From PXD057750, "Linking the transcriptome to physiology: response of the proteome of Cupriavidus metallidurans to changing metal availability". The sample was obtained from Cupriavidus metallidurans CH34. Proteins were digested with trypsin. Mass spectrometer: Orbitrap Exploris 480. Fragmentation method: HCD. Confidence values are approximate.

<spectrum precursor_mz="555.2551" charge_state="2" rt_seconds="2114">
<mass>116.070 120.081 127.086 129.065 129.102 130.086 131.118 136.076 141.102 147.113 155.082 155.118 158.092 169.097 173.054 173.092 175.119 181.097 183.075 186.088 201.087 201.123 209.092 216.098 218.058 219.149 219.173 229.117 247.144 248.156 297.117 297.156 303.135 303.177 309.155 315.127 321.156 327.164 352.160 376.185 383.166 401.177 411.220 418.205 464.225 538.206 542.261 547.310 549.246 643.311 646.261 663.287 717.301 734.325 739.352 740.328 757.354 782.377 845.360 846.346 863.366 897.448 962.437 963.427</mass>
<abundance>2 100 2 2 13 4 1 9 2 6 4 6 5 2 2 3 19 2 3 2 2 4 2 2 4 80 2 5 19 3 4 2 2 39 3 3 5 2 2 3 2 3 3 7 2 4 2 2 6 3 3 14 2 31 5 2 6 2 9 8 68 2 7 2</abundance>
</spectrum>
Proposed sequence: FVEANMDGAR
How sure: 0.99
Monoisotopic mass: 1108.4971 Da; Intensity explained: 80%; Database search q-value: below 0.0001; Protein: Beta-lactamase (ampC, Q1LMH1); Species: Cupriavidus metallidurans; Order not fixed by the main ion series: G8-A9
Fragment ions: y1 (175.119); y3 (303.177); y4 (418.205); y5 (549.246); y6 (663.287); y7 (734.325); y8 (863.366); y9 (962.437); b2 (247.144); b3 (376.185); y1-NH3 (158.092); y4-NH3 (401.177); y6-NH3 (646.261); y7-NH3 (717.301); y8-H2O (845.360); b8-H2O (846.346); a2 (219.149); GA internal (129.065); DG internal (173.054); EA-CO internal (173.092); EA-H2O internal (183.075); AN internal (186.088); EA internal (201.087); VE-CO internal (201.123); VE internal (229.117); EAN-H2O internal (297.117); EAN internal (315.127); immonium F (120.081)